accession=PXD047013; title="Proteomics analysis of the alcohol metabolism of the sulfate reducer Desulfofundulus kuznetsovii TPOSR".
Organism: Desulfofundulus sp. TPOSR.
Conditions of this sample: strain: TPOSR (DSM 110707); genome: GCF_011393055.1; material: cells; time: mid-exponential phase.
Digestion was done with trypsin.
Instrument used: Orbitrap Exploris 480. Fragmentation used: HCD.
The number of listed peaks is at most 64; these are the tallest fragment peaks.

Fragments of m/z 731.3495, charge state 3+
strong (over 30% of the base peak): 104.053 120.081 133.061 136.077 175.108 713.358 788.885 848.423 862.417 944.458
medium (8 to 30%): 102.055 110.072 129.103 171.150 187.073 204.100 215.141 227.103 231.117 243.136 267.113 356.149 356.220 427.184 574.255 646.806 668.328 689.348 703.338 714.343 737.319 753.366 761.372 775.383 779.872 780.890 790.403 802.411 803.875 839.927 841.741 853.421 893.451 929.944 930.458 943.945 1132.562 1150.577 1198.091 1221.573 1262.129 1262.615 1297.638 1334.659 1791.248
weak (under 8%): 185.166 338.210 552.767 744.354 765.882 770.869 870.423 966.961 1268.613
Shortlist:
#1 EILEGKHDDLPEEAFYMVG (confidence 0.90)
Calculated monoisotopic mass: 2191.0143 Da
Mass error: +5.6 ppm
Matched intensity: 60%
Bond coverage: 8 of 18
Protein: ATP synthase subunit beta (atpD, A0A1M6HP77)
Protein positions: 432-450
Precursor neutral mass: 2191.027 Da
Specificity: one end was not made by the enzyme
Order taken from the database: E1-I2, E4-L10, P11-E13, V18-G19
What each peak is:
y2: 175.108
b2: 243.136
b3: 356.220
b10: 1150.577
b13^2+: 753.366
b14^2+: 788.885
b15^2+: 862.417
b16^2+: 943.945
y17-17^2+: 966.961
b3-18: 338.210
b7-17: 790.403
b10-18: 1132.562
b13-18^2+: 744.354
b14-18^2+: 779.872
b15-18^2+: 853.421
a1: 102.055
a2: 215.141
int(EG): 187.073
int(PE): 227.103
int(MV): 231.117
int(PEE): 356.149
int(PEEA): 427.184
int(PEEAF): 574.255
int(PEEAFY): 737.319
imm. M: 104.053
imm. H: 110.072
imm. F: 120.081
imm. Y: 136.077